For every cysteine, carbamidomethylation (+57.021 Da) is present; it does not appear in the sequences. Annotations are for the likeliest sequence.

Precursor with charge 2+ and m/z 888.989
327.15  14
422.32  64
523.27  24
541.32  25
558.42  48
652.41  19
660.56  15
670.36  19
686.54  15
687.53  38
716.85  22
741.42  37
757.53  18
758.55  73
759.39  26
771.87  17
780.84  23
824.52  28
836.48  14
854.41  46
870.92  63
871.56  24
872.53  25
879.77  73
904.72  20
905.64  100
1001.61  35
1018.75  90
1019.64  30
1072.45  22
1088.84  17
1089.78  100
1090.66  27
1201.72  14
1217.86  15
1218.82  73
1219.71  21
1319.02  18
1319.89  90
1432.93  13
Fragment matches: 422.32 -> y4 | 558.42 -> y5 +K[Label:13C(6)15N(2)] | 687.53 -> y6 +E | 758.55 -> y7 +A | 905.64 -> y8 +F | 1018.75 -> y9 +L | 1089.78 -> y10 +A | 1218.82 -> y11 +E | 1319.89 -> y12 +T | 1432.93 -> y13 +L | 824.52 -> y15 2+ +SQ | 872.53 -> b8 | 1019.64 -> b9 +F | 1090.66 -> b10 +A | 1219.71 -> b11 +E | 327.15 -> b3-H2O | 541.32 -> b5-H2O | 670.36 -> b6-H2O | 741.42 -> b7-H2O | 1001.61 -> b9-H2O | 660.56 -> y12 2+ or a6 | 1201.72 -> y11-NH3 or b11-H2O | 879.77 -> precursor-H2O 2+
Peptide call: ESQLTEALFAEK[Label:13C(6)15N(2)]PVAK[Label:13C(6)15N(2)], almost certain
Mods: a heavy SILAC label on K12 and a heavy SILAC label on K16 | Theoretical neutral mass: 1775.9640 Da | Share of listed intensity explained: 72% | Cleavages seen: 11 of 15 | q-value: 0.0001 | Organism: Staphylococcus aureus | Observed mass: 1775.963 Da

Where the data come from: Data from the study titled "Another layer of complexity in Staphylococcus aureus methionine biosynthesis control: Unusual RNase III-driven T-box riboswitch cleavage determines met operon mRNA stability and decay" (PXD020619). The sample analysed here came from Staphylococcus aureus subsp. aureus str. Newman. The digest was prepared with trypsin. Fragmented by CID. Fragment masses are of low resolution, good to about 0.5 m/z.